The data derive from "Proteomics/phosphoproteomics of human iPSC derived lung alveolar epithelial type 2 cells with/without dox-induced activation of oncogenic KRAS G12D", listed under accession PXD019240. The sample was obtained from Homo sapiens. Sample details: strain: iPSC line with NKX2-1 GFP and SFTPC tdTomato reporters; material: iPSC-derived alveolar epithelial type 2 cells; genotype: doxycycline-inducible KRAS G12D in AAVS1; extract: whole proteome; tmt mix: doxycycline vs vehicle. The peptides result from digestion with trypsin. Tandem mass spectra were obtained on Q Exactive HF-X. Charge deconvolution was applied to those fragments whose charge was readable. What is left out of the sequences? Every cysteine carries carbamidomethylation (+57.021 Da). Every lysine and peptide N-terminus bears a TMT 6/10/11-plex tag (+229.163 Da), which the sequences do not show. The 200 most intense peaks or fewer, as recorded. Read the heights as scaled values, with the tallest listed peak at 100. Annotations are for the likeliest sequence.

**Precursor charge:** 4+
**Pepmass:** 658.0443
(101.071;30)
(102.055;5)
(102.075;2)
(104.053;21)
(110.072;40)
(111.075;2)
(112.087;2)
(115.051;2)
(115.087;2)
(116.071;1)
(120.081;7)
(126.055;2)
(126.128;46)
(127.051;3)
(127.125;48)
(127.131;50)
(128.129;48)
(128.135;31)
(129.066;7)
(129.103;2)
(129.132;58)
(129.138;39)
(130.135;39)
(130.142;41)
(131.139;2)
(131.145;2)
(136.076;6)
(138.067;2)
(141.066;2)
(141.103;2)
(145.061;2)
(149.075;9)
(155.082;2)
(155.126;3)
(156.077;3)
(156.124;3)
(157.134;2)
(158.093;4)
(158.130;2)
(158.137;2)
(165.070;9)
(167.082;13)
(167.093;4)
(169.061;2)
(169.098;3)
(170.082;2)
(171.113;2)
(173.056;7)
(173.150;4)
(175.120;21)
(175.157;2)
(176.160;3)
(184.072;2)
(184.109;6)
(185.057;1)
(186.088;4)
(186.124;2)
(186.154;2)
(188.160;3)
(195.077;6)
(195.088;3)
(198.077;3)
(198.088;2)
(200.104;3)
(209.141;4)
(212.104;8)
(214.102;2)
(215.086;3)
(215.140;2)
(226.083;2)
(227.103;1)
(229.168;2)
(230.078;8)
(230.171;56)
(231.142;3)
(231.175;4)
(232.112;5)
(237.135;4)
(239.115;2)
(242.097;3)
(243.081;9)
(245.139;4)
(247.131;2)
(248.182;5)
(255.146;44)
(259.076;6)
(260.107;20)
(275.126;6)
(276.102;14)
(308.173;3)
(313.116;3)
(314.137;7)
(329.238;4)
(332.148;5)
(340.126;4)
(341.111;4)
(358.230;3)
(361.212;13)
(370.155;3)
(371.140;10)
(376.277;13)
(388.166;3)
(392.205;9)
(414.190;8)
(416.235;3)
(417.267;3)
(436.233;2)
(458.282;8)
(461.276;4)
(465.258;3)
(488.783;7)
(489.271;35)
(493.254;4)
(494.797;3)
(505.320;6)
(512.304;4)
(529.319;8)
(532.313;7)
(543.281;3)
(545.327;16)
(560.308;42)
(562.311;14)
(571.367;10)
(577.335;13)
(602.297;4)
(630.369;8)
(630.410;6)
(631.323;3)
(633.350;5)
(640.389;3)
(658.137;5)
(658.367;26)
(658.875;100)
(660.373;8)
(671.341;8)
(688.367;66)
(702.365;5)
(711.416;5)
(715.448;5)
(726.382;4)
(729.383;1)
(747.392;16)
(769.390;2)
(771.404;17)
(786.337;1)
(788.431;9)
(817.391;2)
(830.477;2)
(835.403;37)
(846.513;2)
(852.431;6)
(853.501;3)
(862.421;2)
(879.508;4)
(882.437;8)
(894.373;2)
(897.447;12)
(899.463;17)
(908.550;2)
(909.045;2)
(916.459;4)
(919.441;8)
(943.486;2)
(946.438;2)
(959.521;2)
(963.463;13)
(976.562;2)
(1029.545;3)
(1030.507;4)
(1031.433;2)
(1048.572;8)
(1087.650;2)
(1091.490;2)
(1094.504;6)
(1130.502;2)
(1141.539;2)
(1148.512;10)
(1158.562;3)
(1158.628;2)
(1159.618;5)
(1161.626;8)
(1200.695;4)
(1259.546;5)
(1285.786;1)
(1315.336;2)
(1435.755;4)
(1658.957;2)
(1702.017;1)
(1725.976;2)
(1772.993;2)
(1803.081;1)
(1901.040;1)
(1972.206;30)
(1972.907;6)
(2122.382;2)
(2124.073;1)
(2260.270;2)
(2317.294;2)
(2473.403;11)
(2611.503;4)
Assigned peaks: y2 at 255.15 | y3 at 392.21 | y5 at 562.31 | y6 at 633.35 | y8 at 747.39 | y9 at 862.42 | y10 at 919.44 | y12 at 1091.49 | y13 at 1148.51 | b1 at 361.21 | b2 at 489.27 | b3 at 560.31 | b4 at 688.37 | b5 at 835.40 | b6 at 963.46 | b7 at 1094.50 | y2-H2O at 237.14 | y13-H2O at 1130.50 | y14-NH3 at 1259.55 | b3-NH3 at 543.28 | b4-NH3 at 671.34 | b5-CH4SO at 771.40 | b5-H2O at 817.39 | b6-CH4SO at 899.46 | b6-NH3 at 946.44 | b7-CH4SO at 1030.51 | b8-CH4SO at 1158.56 | a2 at 461.28 | a3 at 532.31 | a4 at 660.37 | internal GGA at 186.09 | internal GGD at 230.08 | internal LGH at 308.17 | internal GHH at 332.15 | internal QMQ at 388.17 | immonium Q at 101.07 | immonium M at 104.05 | immonium H at 110.07 | cleaved tag at 230.17 | tag reporter at 126.13 | tag reporter at 127.13 | tag reporter at 127.13 | tag reporter at 128.13 | tag reporter at 128.14 | tag reporter at 129.13 | tag reporter at 129.14 | tag reporter at 130.14 | tag reporter at 130.14 | tag reporter at 131.14 | tag reporter at 131.15 | immonium Q M+1 at 102.08 | immonium H M+1 at 111.08 | cleaved tag M+1 at 231.18
Call: MQAQM(ox)QMQMQGGDGDGGALGHHV
Confidence in the match: near certain
Could also be: none close
Monoisotopic mass: 2628.1504 Da | Precursor mass error: -0.9 ppm | Share of listed intensity explained: 56% | Bonds covered: 16 of 22 | Measured neutral mass: 2628.148 Da | Order not fixed by the main ion series: Q8-Q10, G12-D13, L19-G20, H22-V23